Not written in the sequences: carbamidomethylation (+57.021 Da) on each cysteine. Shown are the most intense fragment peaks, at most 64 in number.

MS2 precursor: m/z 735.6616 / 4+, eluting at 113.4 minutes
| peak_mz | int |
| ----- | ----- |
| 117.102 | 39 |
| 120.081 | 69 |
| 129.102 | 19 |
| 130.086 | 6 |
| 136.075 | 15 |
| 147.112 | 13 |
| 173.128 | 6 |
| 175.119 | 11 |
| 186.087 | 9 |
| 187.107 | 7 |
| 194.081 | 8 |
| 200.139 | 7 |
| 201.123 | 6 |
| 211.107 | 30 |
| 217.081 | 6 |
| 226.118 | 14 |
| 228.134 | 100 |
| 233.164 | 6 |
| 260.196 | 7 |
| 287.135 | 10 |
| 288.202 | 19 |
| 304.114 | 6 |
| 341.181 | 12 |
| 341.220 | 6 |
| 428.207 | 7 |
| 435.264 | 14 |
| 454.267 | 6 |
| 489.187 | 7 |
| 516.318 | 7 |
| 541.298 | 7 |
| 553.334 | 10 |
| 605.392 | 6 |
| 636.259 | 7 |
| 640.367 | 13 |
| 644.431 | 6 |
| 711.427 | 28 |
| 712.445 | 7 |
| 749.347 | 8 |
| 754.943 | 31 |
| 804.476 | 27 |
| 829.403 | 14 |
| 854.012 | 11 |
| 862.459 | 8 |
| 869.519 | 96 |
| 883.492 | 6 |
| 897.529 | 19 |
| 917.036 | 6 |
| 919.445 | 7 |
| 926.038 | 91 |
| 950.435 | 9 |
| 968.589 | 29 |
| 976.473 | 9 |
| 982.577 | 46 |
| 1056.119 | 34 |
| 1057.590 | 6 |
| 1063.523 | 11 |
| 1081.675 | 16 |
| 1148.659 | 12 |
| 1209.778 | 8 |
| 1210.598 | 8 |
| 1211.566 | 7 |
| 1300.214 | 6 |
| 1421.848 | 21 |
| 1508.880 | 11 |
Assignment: VQISDTGQFLGSVVSPDKIVPQKVEIR
ID confidence: 99%
Molecular formula: C131H219N35O41
Theoretical neutral mass: 2938.6128 Da
Intensity explained: 79%
Backbone bonds with an ion: 18 of 26
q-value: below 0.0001
Measured neutral mass: 2938.617 Da
What each peak is: b2 at 228.13 | y7 at 869.52 | y17++ at 926.04 | immonium F at 120.08 | y18++ at 982.58 | y19++ at 1056.12 | y13++ at 754.94 | b2-NH3 at 211.11 | y8 at 968.59 | y12++ at 711.43 | y14++ at 804.48 | y12 at 1421.85 | y2 at 288.20 | y16++ at 897.53 | y9 at 1081.68 | y7++ at 435.26 | b8 at 829.40 | internal-PQ at 226.12 | internal-PDK at 341.18 | y21++ at 1148.66 | y1 at 175.12 | y13 at 1508.88 | y15++ at 854.01 | internal-PDKIV at 553.33 | internal-TGQ at 287.14 | b9 at 976.47 | internal-GQ at 186.09 | y10 at 1209.78 | internal-SV at 187.11 | a2 at 200.14 | y4 at 516.32 | internal-IS-CO at 173.13 | b3 at 341.22 | y10++ at 605.39 | y17-H2O++ at 917.04 | y24++ at 1300.21 | internal-IS at 201.12 | internal-DT at 217.08 | internal-SDT at 304.11 | internal-PDKI at 454.27

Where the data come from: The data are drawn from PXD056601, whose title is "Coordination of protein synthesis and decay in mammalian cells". The sample was taken from Mus musculus. Proteins were subjected to digestion with trypsin. Instrument: Orbitrap Exploris 480 (fragmentation by HCD).